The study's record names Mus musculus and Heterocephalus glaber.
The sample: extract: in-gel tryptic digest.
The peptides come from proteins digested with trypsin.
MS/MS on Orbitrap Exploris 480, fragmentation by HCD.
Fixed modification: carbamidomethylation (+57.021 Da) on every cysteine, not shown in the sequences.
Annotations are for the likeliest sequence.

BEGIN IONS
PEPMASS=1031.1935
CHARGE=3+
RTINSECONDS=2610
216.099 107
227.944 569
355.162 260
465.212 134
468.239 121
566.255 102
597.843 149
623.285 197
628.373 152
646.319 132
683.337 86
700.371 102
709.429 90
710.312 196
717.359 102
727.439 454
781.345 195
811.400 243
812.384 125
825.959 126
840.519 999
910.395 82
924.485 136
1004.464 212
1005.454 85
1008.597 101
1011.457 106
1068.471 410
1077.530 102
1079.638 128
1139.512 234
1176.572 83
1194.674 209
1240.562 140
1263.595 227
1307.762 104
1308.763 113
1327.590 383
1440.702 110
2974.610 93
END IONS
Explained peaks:
  465.212 y4
  566.255 y5
  623.285 y6
  710.312 y7
  781.345 y8
  910.395 y9
  1011.457 y10
  1068.471 y11
  1139.512 y12
  1240.562 y13
  1327.590 y14
  628.373 b6
  727.439 b7
  840.519 b8
  1008.597 b10
  1079.638 b11
  1194.674 b12
  597.843 b12 2+
  1307.762 b13
  825.959 b16 2+
  646.319 y7-CH4SO
  717.359 y8-CH4SO
  1004.464 y11-CH4SO
  709.429 b7-H2O
  216.099 int. SQ
  355.162 int. PAAD
  1308.763 b13 isotope
Candidates, best first:
#1 VSLAEKVIPAADLSQQISTAGTEASGTGNM(+15.99)K via the M+1 peak | 0.60
#2 VSLAEKVIPAADLSEQISTAGTEASGTGNM(+15.99)K | 0.25
Different peptides fit this precursor.
Neutral mass: 3090.559 Da (M+1 peak)